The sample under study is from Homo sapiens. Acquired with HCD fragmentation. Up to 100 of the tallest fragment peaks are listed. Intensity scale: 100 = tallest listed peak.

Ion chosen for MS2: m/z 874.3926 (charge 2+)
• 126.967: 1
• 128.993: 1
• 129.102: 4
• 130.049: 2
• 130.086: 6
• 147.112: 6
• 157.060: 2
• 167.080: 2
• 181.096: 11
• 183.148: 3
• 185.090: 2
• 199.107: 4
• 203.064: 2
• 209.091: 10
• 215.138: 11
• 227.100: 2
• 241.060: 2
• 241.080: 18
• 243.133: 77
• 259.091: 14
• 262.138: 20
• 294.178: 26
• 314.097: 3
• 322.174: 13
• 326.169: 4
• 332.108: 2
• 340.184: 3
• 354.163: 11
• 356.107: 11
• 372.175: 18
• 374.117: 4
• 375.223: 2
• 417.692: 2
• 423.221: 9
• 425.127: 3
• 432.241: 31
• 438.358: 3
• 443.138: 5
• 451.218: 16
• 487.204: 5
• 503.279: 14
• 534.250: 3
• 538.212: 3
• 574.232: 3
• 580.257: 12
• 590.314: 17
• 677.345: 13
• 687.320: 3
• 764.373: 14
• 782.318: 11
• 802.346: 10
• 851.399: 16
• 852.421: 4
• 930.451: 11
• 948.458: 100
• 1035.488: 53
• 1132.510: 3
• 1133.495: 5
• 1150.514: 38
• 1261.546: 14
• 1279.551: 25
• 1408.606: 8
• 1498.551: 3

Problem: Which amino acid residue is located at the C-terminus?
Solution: K (lysine).

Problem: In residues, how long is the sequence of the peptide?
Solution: It contains 17 residues.

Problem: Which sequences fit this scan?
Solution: EPLEEDSPSSSSAGLDK
Confidence in the match: 99%

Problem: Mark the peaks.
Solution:
- 129.102: y1-H2O
- 130.086: y1-NH3
- 147.112: y1
- 167.080: int(SP-H2O)
- 185.090: int(SP)
- 199.107: a2
- 203.064: int(DS)
- 209.091: b2-H2O
- 215.138: int(LE-CO)
- 227.100: b2
- 241.080: int(EE-H2O)
- 243.133: int(LE)
- 259.091: int(EE)
- 262.138: y2
- 314.097: int(EDS-H2O)
- 322.174: b3-H2O
- 332.108: int(EDS)
- 340.184: b3
- 354.163: int(LEE-H2O)
- 356.107: int(EED-H2O)
- 372.175: int(LEE)
- 374.117: int(EED)
- 375.223: y3
- 417.692: y9-NH3 2+
- 432.241: y4
- 451.218: b4-H2O
- 503.279: y5
- 580.257: b5-H2O
- 590.314: y6
- 677.345: y7
- 764.373: y8
- 782.318: b7-H2O
- 851.399: y9
- 930.451: y10-H2O
- 948.458: y10
- 1035.488: y11
- 1132.510: y12-H2O
- 1133.495: y12-NH3
- 1150.514: y12
- 1261.546: y13-H2O
- 1279.551: y13
- 1408.606: y14

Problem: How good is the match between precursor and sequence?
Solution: The calculated m/z equals 874.3971; accordingly, the error equals -5.1 ppm.